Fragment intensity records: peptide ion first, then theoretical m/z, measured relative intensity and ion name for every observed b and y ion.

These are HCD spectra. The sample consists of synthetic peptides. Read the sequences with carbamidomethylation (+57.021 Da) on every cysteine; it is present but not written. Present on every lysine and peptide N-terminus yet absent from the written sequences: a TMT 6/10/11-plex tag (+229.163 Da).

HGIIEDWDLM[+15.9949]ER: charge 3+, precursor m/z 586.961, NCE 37
175.119	140	y1
184.118	50	b1(2+)
212.629	70	b2(2+)
269.171	90	b3(2+)
304.162	50	y2
325.713	50	b4(2+)
367.229	130	b1
390.234	30	b5(2+)
424.251	599	b2
447.748	60	b6(2+)
451.197	90	y3
537.335	999	b3
564.281	180	y4
598.301	40	b8(2+)
650.419	180	b4
679.308	250	y5
779.461	70	b5
865.387	110	y6
894.488	230	b6
980.414	110	y7
1109.457	60	y8
1195.594	10	b8

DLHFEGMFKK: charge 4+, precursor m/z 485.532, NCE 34
298.174	529	b3(2+)
345.197	340	b1
367.270	50	y2(2+)
371.708	110	b4(2+)
376.276	70	y1
436.229	170	b5(2+)
440.805	180	y3(2+)
448.930	20	y7(3+)
458.281	529	b2
464.740	110	b6(2+)
494.616	90	y8(3+)
506.325	90	y4(2+)
532.311	90	y9(3+)
534.836	999	y5(2+)
595.340	509	b3
599.357	829	y6(2+)
672.891	500	y7(2+)

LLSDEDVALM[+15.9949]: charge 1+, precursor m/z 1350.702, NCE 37
166.053	20	y1
279.137	10	y2
343.254	300	b1
456.338	200	b2
543.370	80	b3
658.397	340	b4
787.440	100	b5
902.467	999	b6
1001.535	260	b7
1072.572	220	b8
1185.656	30	b9

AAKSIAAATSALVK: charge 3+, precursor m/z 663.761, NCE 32
301.207	60	b1
365.255	60	b3(2+)
372.244	30	b2
376.276	689	y1
408.771	140	b4(2+)
465.313	509	b5(2+)
475.344	669	y2
500.831	669	b6(2+)
536.350	809	b7(2+)
571.869	999	b8(2+)
588.428	519	y3
622.392	869	b9(2+)
659.465	370	y4
665.908	589	b10(2+)
701.427	699	b11(2+)
729.502	20	b3
746.497	390	y5
757.969	509	b12(2+)
807.503	160	b13(2+)
809.519	30	y12(2+)
845.037	40	y13(2+)
847.545	280	y6
918.582	350	y7
929.618	20	b5
989.619	100	y8
1000.656	30	b6
1060.656	100	y9
1071.693	20	b7
1142.730	10	b8
1173.740	10	y10

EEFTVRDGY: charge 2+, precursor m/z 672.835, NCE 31
182.081	100	y1
239.103	80	y2
354.130	30	y3
359.213	180	b1
488.255	240	b2
496.274	330	b6(2+)
510.231	50	y4
553.788	999	b7(2+)
582.298	100	b8(2+)
609.299	70	y5
635.324	210	b3
710.347	80	y6
736.371	509	b4
835.440	290	b5
857.415	280	y7
986.458	290	y8

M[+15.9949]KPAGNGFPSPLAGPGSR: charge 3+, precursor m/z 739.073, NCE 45
175.119	579	y1
237.127	50	y5(2+)
262.151	60	y2
329.188	30	y7(2+)
367.735	40	b2(2+)
377.206	60	b1
377.714	50	y8(2+)
416.225	260	y4
473.247	410	y5
537.312	80	b6(2+)
544.284	569	y6
565.823	130	b7(2+)
639.357	110	b8(2+)
657.368	320	y7
754.421	699	y8
841.453	360	y9
938.505	999	y10
959.575	30	b5
1085.574	80	y11
1142.595	120	y12
1313.660	90	y14
1384.697	40	y15
1481.750	220	y16

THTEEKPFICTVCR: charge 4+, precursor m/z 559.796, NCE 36
175.119	230	y1
234.642	170	b2(2+)
285.166	200	b3(2+)
331.218	110	b1
335.150	130	y2
348.152	40	y5(2+)
349.687	190	b4(2+)
395.561	719	b6(3+)
404.694	10	y6(2+)
414.208	250	b5(2+)
427.912	220	b7(3+)
434.218	160	y3
468.277	400	b2
476.934	200	b8(3+)
514.629	30	b9(3+)
526.754	90	y8(2+)
535.266	440	y4
569.324	50	b3
590.302	30	y12(3+)
592.837	839	b6(2+)
641.364	40	b7(2+)
695.296	999	y5
698.367	50	b4
705.383	130	y9(2+)
714.898	320	b8(2+)
769.905	170	y10(2+)
771.440	100	b9(2+)
808.380	400	y6
827.410	90	b5
834.426	130	y11(2+)
884.950	60	y12(2+)
955.449	210	y7
1052.502	360	y8

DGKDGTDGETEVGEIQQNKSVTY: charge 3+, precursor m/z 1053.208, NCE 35
182.081	30	y1
283.129	70	y2
345.197	240	b1
380.242	40	b3(2+)
402.219	10	b2
437.755	689	b4(2+)
466.266	30	b5(2+)
516.790	40	b6(2+)
574.303	999	b7(2+)
602.814	80	b8(2+)
667.335	300	b9(2+)
717.859	190	b10(2+)
759.477	30	b3
782.381	759	b11(2+)
826.487	110	y5
831.915	230	b12(2+)
860.426	230	b13(2+)
874.503	140	b4
924.947	380	b14(2+)
940.530	140	y6
981.489	100	b15(2+)
1032.573	20	b6
1045.518	60	b16(2+)
1068.589	120	y7
1109.547	20	b17(2+)
1147.599	100	b7
1166.569	10	b18(2+)
1196.647	140	y8
1309.731	60	y9
1333.664	30	b9
1388.714	10	b20(2+)
1434.711	10	b10
1438.774	10	y10
1495.795	90	y11
1563.754	40	b11
1594.864	30	y12
1662.822	10	b12
1848.886	10	b14